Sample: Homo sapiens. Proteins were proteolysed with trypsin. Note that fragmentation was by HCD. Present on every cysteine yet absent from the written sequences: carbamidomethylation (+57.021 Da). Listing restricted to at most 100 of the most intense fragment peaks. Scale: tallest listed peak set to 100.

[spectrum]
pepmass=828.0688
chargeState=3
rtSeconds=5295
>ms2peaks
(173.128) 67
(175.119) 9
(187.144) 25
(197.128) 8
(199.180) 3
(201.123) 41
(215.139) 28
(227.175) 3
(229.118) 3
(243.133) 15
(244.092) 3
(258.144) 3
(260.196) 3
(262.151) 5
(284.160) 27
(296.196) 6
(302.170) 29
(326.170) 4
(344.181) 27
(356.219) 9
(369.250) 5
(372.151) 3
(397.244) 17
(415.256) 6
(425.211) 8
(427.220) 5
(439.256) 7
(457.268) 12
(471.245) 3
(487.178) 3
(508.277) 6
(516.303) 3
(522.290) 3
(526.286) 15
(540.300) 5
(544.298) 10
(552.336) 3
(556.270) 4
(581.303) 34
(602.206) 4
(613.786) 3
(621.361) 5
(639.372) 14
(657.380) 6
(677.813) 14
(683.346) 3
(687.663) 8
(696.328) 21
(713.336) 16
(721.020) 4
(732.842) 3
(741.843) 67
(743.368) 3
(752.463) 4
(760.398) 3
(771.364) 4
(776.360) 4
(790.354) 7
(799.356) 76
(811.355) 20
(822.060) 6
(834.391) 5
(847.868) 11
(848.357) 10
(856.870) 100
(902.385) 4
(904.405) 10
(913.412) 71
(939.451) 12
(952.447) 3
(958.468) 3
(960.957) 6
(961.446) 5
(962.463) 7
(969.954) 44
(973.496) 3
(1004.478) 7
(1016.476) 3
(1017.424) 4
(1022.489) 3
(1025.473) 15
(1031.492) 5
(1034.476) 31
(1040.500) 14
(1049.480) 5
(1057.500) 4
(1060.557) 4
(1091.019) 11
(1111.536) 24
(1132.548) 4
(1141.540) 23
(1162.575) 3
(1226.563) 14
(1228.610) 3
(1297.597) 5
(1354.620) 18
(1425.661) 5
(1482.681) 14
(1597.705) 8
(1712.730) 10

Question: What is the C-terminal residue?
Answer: The residue is arginine (R).

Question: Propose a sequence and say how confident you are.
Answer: TVTLELLDN(deam)GAGADATKDDGVYSR
ID confidence: very high, 99%

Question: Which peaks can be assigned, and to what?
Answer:
ion	m/z
a2	173.128
y1	175.119
internal TL-CO	187.144
internal TL-H2O	197.128
internal LL-CO	199.180
b2	201.123
internal TL	215.139
internal LL	227.175
internal LD	229.118
internal LE	243.133
internal N(deam)GA	244.092
y2	262.151
b3-H2O	284.160
b3	302.170
internal TLE-H2O	326.170
internal TLE	344.181
internal LEL	356.219
b4-H2O	397.244
b4	415.256
y3	425.211
internal TLEL	457.268
internal ELLD	471.245
a5	516.303
b5-H2O	526.286
b5	544.298
y10^2+	556.270
y5	581.303
y11^2+	613.786
b6-H2O	639.372
b6	657.380
y13^2+	677.813
y6	696.328
y14^2+	713.336
y15-H2O^2+	732.842
y15^2+	741.843
y16-H2O^2+	790.354
y16^2+	799.356
y7	811.355
precursor-H2O^3+	822.060
y17-H2O^2+	847.868
y17-NH3^2+	848.357
y17^2+	856.870
y18-H2O^2+	904.405
y18^2+	913.412
y8	939.451
y19-H2O^2+	960.957
y19-NH3^2+	961.446
y19^2+	969.954
y9-H2O	1022.489
y20-H2O^2+	1025.473
y20^2+	1034.476
y9	1040.500
y21^2+	1091.019
y10	1111.536
y22^2+	1141.540
y11	1226.563
y12	1297.597
y13	1354.620
y14	1425.661
y15	1482.681
y16	1597.705
y17	1712.730

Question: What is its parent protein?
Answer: Calcium-activated chloride channel regulator 1 (CLCA1, A8K7I4), residues 637 to 660.

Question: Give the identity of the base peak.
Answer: The peak at m/z 856.870 is y17^2+: the last 17 residues (DNGAGADATKDDGVYSR), charge 2+.